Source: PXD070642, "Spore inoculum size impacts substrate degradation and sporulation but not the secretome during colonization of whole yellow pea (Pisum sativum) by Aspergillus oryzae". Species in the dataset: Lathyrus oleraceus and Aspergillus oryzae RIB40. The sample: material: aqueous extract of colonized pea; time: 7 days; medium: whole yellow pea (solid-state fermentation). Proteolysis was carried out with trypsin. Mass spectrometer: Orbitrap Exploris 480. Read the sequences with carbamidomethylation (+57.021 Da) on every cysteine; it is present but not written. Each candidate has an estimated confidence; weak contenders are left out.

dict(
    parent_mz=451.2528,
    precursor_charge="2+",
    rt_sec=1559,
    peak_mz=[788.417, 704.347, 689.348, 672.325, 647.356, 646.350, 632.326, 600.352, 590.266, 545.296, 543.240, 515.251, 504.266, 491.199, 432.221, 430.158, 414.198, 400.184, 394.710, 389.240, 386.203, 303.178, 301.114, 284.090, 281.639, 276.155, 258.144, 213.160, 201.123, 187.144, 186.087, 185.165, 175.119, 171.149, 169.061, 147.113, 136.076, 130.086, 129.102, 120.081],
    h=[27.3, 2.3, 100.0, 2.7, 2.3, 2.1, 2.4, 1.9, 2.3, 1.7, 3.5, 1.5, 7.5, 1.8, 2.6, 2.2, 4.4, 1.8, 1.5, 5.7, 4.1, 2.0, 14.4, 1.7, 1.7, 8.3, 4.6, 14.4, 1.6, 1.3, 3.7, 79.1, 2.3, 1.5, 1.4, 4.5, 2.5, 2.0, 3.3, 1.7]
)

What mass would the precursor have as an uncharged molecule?
900.491 Da. Working: subtract the proton mass 1.00728 from the m/z, then multiply by 2.

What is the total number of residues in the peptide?
8 residues in total.

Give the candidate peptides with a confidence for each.
- LVGQDIEK 99%

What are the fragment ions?
147.113: y(1)
276.155: y(2)
389.240: y(3)
504.266: y(4)
632.326: y(5)
689.348: y(6)
788.417: y(7)
394.710: y(7)++
213.160: b(2)
129.102: y(1)-H2O
130.086: y(1)-NH3
258.144: y(2)-H2O
672.325: y(6)-NH3
185.165: a(2)
186.087: int GQ
301.114: int GQD
400.184: int VGQD
414.198: int GQDI

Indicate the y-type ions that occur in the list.
y1, y2, y3, y4, y5, y6 and y7.